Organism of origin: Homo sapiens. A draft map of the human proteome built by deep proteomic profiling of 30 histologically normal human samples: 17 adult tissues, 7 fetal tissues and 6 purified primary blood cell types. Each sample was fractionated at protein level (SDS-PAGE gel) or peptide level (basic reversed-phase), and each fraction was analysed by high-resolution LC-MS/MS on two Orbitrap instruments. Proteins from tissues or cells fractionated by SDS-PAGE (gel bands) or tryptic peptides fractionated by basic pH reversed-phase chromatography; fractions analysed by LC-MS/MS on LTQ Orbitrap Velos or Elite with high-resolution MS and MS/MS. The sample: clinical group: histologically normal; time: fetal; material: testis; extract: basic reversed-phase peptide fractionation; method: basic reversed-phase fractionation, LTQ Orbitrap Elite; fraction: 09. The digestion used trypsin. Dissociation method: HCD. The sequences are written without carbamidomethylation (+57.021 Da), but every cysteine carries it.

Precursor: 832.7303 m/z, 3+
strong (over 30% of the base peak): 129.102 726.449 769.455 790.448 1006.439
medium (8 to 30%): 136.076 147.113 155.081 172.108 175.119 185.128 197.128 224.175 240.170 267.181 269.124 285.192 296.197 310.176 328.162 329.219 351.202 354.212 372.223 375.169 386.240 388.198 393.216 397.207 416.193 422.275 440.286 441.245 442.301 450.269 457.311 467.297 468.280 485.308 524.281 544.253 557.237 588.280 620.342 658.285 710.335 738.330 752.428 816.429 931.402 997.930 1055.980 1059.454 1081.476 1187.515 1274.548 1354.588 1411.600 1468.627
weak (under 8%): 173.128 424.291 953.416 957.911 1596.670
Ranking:
- [Carbamyl]-KITVPGNFQGHSGAQCITCSYK, probability 99%
Calculated monoisotopic mass: 2495.1686 Da; Error: +0.2 ppm; Matched intensity: 49%; Backbone bonds with an ion: 16 of 21; Neutral mass: 2495.169 Da; Order not shown by the fragments: G6-Q9, G13-A14, C16-I17
Ions assigned:
129.102	y1-H2O
136.076	Imm-Y
147.113	y1
172.108	b1
267.181	b2-H2O
269.124	PGN internal
285.192	b2
310.176	y2
375.169	CIT internal
386.240	b3
397.207	y3
416.193	PGNF internal
457.311	a4
467.297	b4-H2O
468.280	b4-NH3
485.308	b4
544.253	PGNFQ internal
557.237	y4
658.285	y5
931.402	y7
957.911	y17 2+
997.930	y18-NH3 2+
1006.439	y18 2+
1055.980	y19 2+
1059.454	y8
1187.515	y10
1274.548	y11
1411.600	y12
1468.627	y13